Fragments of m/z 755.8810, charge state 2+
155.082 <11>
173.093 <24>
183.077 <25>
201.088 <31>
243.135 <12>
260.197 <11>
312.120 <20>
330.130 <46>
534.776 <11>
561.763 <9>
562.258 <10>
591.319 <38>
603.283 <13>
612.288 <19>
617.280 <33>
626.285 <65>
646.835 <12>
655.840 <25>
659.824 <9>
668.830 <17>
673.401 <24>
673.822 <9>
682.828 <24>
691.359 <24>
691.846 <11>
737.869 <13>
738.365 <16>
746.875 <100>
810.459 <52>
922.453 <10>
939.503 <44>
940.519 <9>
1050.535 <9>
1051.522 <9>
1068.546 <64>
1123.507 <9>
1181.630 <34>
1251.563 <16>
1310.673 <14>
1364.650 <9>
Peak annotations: 173.093 (a2); 183.077 (b2-H2O); 201.088 (b2); 243.135 (int(EL)); 260.197 (y2); 312.120 (b3-H2O); 330.130 (b3); 534.776 (y8²⁺); 562.258 (b9²⁺); 591.319 (y9²⁺); 617.280 (b10-H2O²⁺); 626.285 (b10²⁺); 646.835 (y10-H2O²⁺); 655.840 (y10²⁺); 673.401 (y5); 673.822 (b11-H2O²⁺); 682.828 (b11²⁺); 691.359 (y11²⁺); 746.875 (prec-H2O²⁺); 810.459 (y6); 939.503 (y7); 1050.535 (y8-H2O); 1051.522 (y8-NH3); 1068.546 (y8); 1123.507 (b9); 1181.630 (y9); 1251.563 (b10); 1310.673 (y10); 1364.650 (b11)
Possible identities:
1. EAELEEHREQIK: secure
Mods: none
Error: +3.4 ppm
Matched intensity: 85%
Cleavages seen: 10 of 11
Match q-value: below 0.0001
Taxon: Danio rerio
Measured neutral mass: 1509.747 Da
Residues whose order the peaks leave open: R8-E9

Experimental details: Sampled organism(s): Danio rerio. Proteins were proteolysed with trypsin. Peptide fragmentation: HCD.